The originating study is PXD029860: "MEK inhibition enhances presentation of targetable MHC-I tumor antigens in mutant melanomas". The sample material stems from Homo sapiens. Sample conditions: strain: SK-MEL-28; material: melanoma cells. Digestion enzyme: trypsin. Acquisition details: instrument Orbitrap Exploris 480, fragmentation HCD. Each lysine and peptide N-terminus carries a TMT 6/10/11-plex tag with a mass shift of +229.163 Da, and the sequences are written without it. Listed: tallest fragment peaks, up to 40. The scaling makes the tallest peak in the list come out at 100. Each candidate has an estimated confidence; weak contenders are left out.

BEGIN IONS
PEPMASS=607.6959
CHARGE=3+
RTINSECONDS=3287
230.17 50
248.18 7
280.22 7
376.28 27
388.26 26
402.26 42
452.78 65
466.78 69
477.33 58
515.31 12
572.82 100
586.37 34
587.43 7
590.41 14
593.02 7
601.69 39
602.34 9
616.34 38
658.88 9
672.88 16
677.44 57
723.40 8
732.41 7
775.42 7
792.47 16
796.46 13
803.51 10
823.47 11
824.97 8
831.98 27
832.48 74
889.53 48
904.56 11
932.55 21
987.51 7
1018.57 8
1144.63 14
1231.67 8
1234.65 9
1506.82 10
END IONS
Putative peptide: KSEEPDSITK (prob. 0.99)
PTMs: only the fixed ones | Mass error: +8.7 ppm | Explained intensity: 67% | Bond coverage: 8 of 9 | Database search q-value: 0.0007 | Protein: E3 SUMO-protein ligase RanBP2 (RANBP2, P49792) | Location: 2792-2801 | Taxon: Homo sapiens | Peptide ends: one end was not made by the enzyme | Order not shown by the fragments: S2-E3
Peak labels: 376.28 y_1; 477.33 y_2; 590.41 y_3; 677.44 y_4; 792.47 y_5; 889.53 y_6; 1018.57 y_7; 1234.65 y_9; 587.43 b_1; 803.51 b_3; 402.26 b_3++; 932.55 b_4; 466.78 b_4++; 515.31 b_5++; 1144.63 b_6; 572.82 b_6++; 1231.67 b_7; 616.34 b_7++; 672.88 b_8++; 723.40 b_9++; 904.56 a_4; 601.69 prec-H2O+++; 230.17 tag ion